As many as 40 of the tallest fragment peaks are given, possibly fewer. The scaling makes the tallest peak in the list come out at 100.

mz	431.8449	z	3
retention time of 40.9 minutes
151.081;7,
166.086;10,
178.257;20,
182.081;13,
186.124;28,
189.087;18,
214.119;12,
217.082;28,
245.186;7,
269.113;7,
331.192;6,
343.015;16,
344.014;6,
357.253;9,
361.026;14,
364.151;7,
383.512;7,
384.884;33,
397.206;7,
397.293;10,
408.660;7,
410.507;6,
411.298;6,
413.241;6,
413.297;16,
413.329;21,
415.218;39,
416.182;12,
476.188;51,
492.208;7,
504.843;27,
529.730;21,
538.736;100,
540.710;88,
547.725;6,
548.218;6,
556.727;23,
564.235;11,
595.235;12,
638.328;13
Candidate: not identified
Measured neutral mass: 1292.513 Da

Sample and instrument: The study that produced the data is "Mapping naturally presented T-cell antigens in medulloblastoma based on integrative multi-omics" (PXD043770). The sample is from Homo sapiens. No protease step here; the peptides were measured undigested. Instrument used: Orbitrap Fusion Lumos. Fragmentation used: CID.